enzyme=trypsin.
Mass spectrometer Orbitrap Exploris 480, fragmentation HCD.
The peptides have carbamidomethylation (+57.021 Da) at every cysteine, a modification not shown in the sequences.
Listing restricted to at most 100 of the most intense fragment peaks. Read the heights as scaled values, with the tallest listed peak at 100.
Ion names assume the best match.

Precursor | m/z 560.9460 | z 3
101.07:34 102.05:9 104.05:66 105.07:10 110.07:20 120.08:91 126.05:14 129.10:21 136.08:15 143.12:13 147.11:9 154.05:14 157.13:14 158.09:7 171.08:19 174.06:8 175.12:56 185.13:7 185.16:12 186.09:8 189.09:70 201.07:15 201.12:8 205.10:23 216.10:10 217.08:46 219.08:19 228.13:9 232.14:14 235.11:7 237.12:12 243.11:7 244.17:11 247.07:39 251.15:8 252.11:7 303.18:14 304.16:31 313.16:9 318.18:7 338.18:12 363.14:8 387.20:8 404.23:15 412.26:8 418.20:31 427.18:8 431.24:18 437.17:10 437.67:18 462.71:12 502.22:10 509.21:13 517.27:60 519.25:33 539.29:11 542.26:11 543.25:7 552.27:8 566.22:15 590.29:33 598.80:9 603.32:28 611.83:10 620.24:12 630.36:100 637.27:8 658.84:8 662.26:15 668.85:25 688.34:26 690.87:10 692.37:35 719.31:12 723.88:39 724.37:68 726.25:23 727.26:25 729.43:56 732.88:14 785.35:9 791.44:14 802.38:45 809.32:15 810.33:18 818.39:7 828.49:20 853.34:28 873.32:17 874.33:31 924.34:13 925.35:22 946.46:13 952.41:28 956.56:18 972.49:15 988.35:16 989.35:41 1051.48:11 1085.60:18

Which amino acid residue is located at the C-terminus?
That is arginine (R).

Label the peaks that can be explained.
y1+ (175.12); y3+ (418.20); y4+ (517.27); y5+ (630.36); y6+ (729.43); y7+ (828.49); y8+ (956.56); y9+ (1085.60); y10++ (611.83); y12++ (668.85); y13++ (732.88); b2+ (217.08); b8+ (853.34); b8++ (427.18); b9+ (952.41); b10+ (1051.48); y1-NH3+ (158.09); y10-NH3++ (603.32); y13-H2O++ (723.88); y13-NH3++ (724.37); a2+ (189.09); int. QGG (243.11); int. GGH (252.11); Imm-Q (101.07); Imm-E (102.05); Imm-H (110.07)

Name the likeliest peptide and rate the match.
{"SEQGGHEQVVLVQDR": 0.99}
Looks chimeric with: MDFCM(+15.99)DER (2+), giving b2+ (247.07); y2+ (304.16); y4+ (566.22); y5+ (726.25); y6+ (873.32); y7+ (988.35)